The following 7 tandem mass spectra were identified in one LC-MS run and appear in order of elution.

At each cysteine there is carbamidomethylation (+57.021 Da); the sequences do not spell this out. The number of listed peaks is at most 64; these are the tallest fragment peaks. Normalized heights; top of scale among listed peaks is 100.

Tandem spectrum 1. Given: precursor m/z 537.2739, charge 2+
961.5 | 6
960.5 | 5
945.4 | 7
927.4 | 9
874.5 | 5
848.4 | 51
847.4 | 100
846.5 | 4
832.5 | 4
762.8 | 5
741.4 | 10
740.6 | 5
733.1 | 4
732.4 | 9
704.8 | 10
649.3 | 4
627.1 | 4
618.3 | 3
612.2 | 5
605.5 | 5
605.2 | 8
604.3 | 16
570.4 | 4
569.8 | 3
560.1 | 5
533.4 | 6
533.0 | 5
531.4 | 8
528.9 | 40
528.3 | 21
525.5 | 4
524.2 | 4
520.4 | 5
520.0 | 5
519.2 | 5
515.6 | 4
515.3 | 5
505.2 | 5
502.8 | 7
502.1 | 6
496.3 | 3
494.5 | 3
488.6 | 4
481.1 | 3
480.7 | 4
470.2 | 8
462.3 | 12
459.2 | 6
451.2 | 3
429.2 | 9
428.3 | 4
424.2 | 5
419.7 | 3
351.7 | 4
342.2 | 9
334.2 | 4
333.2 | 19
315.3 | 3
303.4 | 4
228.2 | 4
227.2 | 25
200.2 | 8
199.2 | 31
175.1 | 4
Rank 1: LLDQAAEGEK (secure, 99%)
Modifications: none
Explained intensity: 59%
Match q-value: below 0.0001
Annotation: 847.4: y8 | 848.4: y8 iso1 | 199.2: a2 | 227.2: b2 | 528.3: parent-18^2 | 333.2: y3 | 604.3: y6 | 462.3: y4 | 741.4: b7 | 342.2: b3 | 927.4: b9 | 732.4: y7 | 605.2: y6 iso1 | 470.2: b4 | 612.2: b6 | 960.5: y9 | 515.3: y5-18 | 424.2: y8^2 | 524.2: b5-17

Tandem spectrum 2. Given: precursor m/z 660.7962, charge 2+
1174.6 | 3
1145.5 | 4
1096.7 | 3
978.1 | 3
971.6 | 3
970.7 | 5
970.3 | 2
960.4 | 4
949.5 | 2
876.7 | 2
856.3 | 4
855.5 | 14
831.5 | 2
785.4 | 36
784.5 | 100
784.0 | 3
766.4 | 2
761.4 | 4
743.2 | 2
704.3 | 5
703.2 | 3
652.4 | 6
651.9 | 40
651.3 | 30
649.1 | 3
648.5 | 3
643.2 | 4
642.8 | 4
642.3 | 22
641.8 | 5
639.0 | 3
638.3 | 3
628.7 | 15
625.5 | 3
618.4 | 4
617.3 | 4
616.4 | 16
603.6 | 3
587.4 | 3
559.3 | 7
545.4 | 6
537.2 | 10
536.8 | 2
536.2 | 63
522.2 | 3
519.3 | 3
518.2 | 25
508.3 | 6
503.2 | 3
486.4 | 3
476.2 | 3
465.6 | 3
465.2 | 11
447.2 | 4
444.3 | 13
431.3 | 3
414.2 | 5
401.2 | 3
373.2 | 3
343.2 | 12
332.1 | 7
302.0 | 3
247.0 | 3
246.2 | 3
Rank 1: DSFDAPAGDTPAR via the M+1 peak (probable, 90%)
Modifications: none
Explained intensity: 63%
Annotation: 784.5: y8 | 536.2: b5 | 785.4: y8 iso1 | 651.3: parent-18^2 | 518.2: b5-18 | 616.4: y6 | 855.5: y9 | 444.3: y4 | 343.2: y3 | 465.2: b4 | 332.1: b3-18 | 508.3: a5 | 704.3: b7 | 761.4: b8 | 856.3: y9 iso1 | 447.2: b4-18 | 1145.5: b12 | 617.3: y6 iso1 | 519.3: b5-18 iso1 | 246.2: y2 | 766.4: y8-18

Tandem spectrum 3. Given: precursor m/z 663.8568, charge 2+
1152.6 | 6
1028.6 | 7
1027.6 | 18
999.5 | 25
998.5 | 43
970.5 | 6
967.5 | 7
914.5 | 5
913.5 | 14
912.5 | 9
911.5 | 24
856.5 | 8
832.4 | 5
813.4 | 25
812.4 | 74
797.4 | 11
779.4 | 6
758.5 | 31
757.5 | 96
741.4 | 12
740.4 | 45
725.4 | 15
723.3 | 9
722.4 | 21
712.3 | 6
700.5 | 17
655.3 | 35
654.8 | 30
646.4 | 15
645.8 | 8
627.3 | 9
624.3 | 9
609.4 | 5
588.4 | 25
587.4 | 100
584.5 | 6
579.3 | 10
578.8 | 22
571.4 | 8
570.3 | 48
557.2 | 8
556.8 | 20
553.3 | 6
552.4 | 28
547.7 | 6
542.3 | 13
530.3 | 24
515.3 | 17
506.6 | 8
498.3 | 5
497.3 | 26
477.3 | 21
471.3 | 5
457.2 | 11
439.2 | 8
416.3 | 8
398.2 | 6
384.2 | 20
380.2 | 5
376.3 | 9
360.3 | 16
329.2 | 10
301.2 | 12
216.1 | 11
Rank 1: GIEGGGVGIGGLNAR (secure, 99%)
Modifications: none
Explained intensity: 58%
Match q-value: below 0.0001
Annotation: 587.4: y6 | 757.5: y8 | 570.3: b7 | 740.4: b9 | 655.3: parent-18^2 | 758.5: y8 iso1 | 552.4: b7-18 | 588.4: y6 iso1 | 530.3: y5 | 578.8: y13^2 | 722.4: b9-18 | 1027.6: y12 | 700.5: y7 | 360.3: y3 | 913.5: y10 | 542.3: a7 | 741.4: b9 iso1 | 457.2: y10^2 | 797.4: b10 | 329.2: a4 | 627.3: b8 | 723.3: b9-18 iso1 | 856.5: y9 | 571.4: b7 iso1 | 1028.6: y12 iso1 | 967.5: b12 | 970.5: y11 | 1152.6: b14 | 712.3: a9 | 779.4: b10-18 | 471.3: b6 | 609.4: b8-18 | 914.5: y10 iso1

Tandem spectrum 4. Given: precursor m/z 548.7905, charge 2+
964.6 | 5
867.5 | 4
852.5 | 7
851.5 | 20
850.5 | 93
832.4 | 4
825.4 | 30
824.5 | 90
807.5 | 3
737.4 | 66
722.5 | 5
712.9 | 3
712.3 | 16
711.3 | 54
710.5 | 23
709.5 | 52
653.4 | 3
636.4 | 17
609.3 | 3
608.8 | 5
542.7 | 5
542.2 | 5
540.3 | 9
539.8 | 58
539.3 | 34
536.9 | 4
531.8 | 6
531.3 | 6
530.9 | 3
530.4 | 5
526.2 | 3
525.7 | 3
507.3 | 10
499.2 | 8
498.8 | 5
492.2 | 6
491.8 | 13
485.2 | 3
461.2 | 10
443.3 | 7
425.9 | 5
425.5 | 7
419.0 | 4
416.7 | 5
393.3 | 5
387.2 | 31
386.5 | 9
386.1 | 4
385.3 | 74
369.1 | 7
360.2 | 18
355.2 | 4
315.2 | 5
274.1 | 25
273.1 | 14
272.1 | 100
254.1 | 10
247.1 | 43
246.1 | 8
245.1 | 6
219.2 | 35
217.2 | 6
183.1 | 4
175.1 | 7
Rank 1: VFLTENFAR (secure, 99%)
Modifications: none
Explained intensity: 35%
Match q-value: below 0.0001
Annotation: 850.5: y7 | 737.4: y6 | 539.8: parent-18^2 | 247.1: b2 | 219.2: a2 | 360.2: b3 | 636.4: y5 | 461.2: b4 | 507.3: y4 | 254.1: y4^2 | 499.2: y8^2 | 246.1: y2 | 443.3: b4-18 | 175.1: y1 | 393.3: y3 | 832.4: y7-18

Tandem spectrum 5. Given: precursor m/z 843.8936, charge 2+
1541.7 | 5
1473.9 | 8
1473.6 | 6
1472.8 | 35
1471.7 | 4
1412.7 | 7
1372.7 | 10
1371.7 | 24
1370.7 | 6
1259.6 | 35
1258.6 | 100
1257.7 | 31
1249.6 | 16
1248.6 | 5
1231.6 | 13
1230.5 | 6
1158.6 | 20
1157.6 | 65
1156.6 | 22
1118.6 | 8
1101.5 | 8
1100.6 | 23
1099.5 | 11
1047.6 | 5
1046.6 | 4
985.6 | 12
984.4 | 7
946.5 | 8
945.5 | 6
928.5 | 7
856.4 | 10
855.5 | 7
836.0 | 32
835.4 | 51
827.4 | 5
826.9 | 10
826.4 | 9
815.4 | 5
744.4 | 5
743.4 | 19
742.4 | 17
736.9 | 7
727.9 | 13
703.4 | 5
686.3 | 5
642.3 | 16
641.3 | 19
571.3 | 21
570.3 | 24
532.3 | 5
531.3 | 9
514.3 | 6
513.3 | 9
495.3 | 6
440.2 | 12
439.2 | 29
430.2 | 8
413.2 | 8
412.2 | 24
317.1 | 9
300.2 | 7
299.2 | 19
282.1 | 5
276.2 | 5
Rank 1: SQTITGDELTAMYEK (secure, 98%)
Modifications: none
Explained intensity: 36%
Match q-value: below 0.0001
Annotation: 1257.7: y11 | 439.2: y3 | 570.3: y4 or b6-18 | 412.2: b4-18 | 1100.6: b11-17 | 1156.6: y10 | 641.3: y5 | 299.2: b3-18 | 742.4: y6 | 1231.6: b12-17 | 1099.5: y9 | 531.3: b5 | 513.3: b5-18 | 317.1: b3 | 1101.5: b11-17 iso1 | 430.2: b4 | 855.5: y7 | 984.4: y8 | 928.5: b9-17 | 1230.5: b12-18 | 1370.7: y12 | 945.5: b9 | 686.3: b7-17 | 1248.6: b12 | 815.4: b8-17 | 703.4: b7 | 276.2: y2 | 1471.7: y13 | 1046.6: b10

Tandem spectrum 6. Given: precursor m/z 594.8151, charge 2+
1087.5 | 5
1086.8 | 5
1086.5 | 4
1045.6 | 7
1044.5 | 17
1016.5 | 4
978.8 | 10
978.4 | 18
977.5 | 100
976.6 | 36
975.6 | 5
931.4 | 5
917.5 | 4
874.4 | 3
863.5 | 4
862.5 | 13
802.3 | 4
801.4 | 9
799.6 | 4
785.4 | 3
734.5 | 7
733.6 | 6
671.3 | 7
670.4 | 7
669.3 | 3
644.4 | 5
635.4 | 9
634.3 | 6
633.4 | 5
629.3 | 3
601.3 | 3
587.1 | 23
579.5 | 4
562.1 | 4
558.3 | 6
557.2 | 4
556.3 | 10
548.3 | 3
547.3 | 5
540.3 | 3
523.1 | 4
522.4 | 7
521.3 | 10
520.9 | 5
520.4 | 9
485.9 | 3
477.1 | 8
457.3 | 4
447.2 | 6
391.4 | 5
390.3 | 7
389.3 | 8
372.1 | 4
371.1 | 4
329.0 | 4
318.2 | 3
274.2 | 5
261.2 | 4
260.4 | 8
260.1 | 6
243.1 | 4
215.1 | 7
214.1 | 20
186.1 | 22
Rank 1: NVDQVLMELK (probable, 90%)
Modifications: none
Explained intensity: 17%
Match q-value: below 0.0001
Annotation: 186.1: a2 | 214.1: b2 | 556.3: b5 | 520.4: y4 | 389.3: y3 | 260.1: y2 | 975.6: y8 | 633.4: y5 | 457.3: b4 | 557.2: b5 iso1 | 669.3: b6

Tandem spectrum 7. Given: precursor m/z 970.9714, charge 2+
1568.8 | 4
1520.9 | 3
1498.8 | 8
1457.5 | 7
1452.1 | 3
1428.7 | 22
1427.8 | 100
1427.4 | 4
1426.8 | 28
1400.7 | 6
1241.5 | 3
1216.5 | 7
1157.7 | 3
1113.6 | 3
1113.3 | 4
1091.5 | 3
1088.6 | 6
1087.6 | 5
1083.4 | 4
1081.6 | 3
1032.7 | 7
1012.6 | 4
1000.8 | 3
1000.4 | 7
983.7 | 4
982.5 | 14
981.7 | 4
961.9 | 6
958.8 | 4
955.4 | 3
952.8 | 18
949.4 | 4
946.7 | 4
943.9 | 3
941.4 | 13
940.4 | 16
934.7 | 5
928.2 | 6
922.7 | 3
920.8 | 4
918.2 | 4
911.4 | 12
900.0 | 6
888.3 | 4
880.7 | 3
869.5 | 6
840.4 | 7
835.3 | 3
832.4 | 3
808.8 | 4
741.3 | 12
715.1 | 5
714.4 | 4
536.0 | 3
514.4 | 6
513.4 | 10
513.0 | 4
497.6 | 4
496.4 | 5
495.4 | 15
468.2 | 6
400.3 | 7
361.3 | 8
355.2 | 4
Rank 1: LLSGLDGATMAAVCAAYEK (probable, 90%)
Modifications: only the fixed ones
Explained intensity: 14%
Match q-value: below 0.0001
Annotation: 982.5: y9 | 911.4: y8 | 741.3: y6 | 1457.5: y14 | 840.4: y7 | 961.9: parent-18^2 | 983.7: y9 iso1 | 1012.6: b11-18 | 1083.4: b12-18 | 1113.6: y10

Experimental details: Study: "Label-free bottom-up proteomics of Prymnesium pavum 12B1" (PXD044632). The sample derives from Prymnesium parvum. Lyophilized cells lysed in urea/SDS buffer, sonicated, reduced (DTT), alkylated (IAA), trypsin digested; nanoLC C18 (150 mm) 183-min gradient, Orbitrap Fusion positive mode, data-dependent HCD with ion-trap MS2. The digest was prepared with trypsin. Mass spectrometer: Orbitrap Fusion. Fragmentation method: CID. MS2 resolution: low (0.5 m/z tolerance).